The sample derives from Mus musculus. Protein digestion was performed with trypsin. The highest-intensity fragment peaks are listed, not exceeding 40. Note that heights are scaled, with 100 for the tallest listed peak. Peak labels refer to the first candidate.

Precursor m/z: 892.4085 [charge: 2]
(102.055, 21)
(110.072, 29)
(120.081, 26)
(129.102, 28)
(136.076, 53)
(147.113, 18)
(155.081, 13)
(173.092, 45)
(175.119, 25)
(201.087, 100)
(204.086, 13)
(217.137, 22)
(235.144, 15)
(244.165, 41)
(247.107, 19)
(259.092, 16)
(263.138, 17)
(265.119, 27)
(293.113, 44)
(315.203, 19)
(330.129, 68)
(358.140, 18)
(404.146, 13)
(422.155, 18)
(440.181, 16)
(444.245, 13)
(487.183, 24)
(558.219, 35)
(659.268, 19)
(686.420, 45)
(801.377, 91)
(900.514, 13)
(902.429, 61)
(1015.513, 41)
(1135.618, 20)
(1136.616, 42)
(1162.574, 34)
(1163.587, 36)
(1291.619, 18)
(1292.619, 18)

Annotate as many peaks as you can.
102.055 immonium E, 120.081 immonium F, 129.102 y1-H2O+, 136.076 immonium Y, 147.113 y1+, 173.092 a2+, 201.087 b2+, 244.165 y2+, 259.092 int EE, 265.119 int EY-CO, 293.113 int EY, 315.203 y3+, 330.129 b3+, 404.146 int EEY-H2O, 422.155 int EEY, 440.181 int YEF, 444.245 y4+, 487.183 int PMEE, 558.219 int PMEEA, 801.377 y7+, 902.429 y8+, 1015.513 y9+, 1162.574 y10+, 1163.587 y10+ isotope, 1291.619 y11+, 1292.619 y11+ isotope

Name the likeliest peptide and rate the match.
{"AEEYEFLTPMEEAPK": "99%"}